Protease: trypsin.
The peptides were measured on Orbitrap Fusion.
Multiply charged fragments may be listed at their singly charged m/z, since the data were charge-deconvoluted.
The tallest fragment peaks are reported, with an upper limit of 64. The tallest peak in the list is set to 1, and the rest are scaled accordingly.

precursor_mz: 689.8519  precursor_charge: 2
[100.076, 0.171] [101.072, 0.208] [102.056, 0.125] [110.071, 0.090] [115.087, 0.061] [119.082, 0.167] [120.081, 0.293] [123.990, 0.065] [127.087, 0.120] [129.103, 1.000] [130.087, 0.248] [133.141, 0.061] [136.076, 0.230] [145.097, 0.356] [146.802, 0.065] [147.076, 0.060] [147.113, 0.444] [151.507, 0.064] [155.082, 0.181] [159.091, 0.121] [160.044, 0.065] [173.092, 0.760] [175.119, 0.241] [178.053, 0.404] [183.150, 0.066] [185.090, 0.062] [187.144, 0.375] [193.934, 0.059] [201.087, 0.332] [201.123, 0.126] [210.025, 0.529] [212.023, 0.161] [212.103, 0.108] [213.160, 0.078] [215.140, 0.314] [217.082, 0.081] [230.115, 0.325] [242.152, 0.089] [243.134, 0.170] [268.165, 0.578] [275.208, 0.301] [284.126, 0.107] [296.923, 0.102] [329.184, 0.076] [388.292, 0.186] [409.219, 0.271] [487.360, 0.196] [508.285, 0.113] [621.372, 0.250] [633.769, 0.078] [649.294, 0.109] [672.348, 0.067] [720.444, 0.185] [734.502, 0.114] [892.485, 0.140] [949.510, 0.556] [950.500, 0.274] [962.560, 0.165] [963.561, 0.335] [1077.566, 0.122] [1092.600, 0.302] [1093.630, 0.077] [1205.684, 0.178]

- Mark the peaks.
  m/z 173.09: a2
m/z 949.51: y9
m/z 201.09: b2
m/z 120.08: immonium F
m/z 409.22: y3
m/z 621.37: y5
m/z 175.12: y1
m/z 101.07: immonium Q
m/z 720.44: y6
m/z 892.49: y8
m/z 102.06: immonium E
m/z 1077.57: y10
m/z 508.29: y4
m/z 284.13: b3-H2O

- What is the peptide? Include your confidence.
  AETQGGDVLVSFR (very strong)

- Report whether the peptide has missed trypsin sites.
  No, none.